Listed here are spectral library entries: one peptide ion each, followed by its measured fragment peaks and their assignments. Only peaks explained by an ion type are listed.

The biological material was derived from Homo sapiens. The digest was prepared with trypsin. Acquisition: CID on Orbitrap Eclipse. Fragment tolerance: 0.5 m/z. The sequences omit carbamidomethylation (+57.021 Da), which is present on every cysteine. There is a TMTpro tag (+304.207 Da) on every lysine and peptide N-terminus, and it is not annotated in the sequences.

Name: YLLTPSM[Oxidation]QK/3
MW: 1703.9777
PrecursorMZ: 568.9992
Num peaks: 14
363.8 6 y3++
437.9 13 b5-H2O++
446.9 10 b5++ or y5-H2O++
451.3 13 y1
455.8 100 y5++
506.3 8 y6++
554.0 3 y7-H2O++
579.4 7 y2
581.4 2 b2
694.5 6 b3
695.5 1 b3 isotope
795.5 55 b4
813.5 6 y4
910.5 2 y5
Posterior probability: 99%

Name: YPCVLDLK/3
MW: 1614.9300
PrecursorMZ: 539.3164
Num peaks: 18
282.8 3 y2++
396.8 9 y4++
412.7 39 b4++
446.3 3 y5++
451.4 100 y1
452.4 5 y1 isotope
468.3 18 b1
469.3 42 b5++
526.7 48 b6++ or y6++
564.4 24 y2
565.6 4 y2 isotope
583.4 55 b7++
661.5 6 y3-H2O
679.5 25 y3
725.4 7 b3
792.6 7 y4
824.5 18 b4
1052.5 12 b6
Posterior probability: 99%

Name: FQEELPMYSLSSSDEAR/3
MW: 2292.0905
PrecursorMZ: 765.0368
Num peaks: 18
476.4 11 y9++
490.3 14 y4
525.0 21 b6++
577.3 23 y5
590.6 23 b7++
664.4 35 y6
665.3 14 y6 isotope
671.8 35 y12++ or b8++
715.3 16 b9++
733.5 8 y7-H2O
751.4 45 y7
752.3 20 y7 isotope
815.9 39 b11++
838.5 17 b4
839.5 10 b4 isotope
864.4 9 y8
951.6 100 b5 or y9
1060.5 13 b16++
Posterior probability: 99%

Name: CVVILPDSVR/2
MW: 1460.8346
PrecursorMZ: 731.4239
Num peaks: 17
361.2 100 y3
362.2 35 y3 isotope
465.3 53 b1
466.3 18 b1 isotope
536.4 12 a2
556.3 18 y5-NH3
564.3 41 b2
573.3 44 y5
663.4 64 b3
686.5 39 y6
776.5 81 b4
799.5 30 y7
889.6 81 b5
898.6 27 y8
997.7 26 y9
1101.8 34 b7
1270.7 10 b9-NH3
Posterior probability: 99%